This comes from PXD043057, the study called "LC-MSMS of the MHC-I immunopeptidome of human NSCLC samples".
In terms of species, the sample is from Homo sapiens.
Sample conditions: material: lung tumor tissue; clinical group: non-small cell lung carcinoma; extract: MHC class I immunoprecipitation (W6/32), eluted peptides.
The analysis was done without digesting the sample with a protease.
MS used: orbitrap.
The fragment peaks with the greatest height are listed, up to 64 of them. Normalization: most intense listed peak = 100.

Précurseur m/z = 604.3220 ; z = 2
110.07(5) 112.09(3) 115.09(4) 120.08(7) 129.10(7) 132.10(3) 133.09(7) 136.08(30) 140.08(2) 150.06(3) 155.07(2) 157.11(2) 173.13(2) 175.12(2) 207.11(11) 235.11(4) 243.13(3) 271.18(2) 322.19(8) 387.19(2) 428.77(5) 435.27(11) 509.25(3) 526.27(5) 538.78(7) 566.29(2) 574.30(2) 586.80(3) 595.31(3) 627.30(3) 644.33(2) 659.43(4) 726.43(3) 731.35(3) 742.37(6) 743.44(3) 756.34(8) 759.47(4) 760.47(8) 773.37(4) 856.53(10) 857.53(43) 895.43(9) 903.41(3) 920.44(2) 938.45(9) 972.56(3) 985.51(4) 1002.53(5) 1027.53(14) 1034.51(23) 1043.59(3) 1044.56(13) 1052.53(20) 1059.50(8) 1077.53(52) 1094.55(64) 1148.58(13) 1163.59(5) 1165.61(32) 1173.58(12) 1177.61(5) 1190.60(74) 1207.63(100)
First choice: RRMAEEFRL - probable
Modifications: none
Elemental formula: C51H86N18O14S
Explained intensity: 27%
Backbone bonds with an ion: 6 of 8
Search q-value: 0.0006
Protein: DNA-directed RNA polymerase II subunit RPB1 (POLR2A, P24928)
Location: 1052-1060
Organism: Homo sapiens
Marked peaks: 132.10: y1 | 435.27: y3 | 895.43: y7 | 526.27: y8 2+ | 644.33: b5 | 773.37: b6 | 387.19: b6 2+ | 920.44: b7 | 538.78: b8 2+ | 271.18: y2-NH3 | 1034.51: y8-NH3 | 627.30: b5-NH3 | 756.34: b6-NH3 | 903.41: b7-NH3 | 1207.63: prec | 112.09: immonium R-NH3 | 120.08: immonium F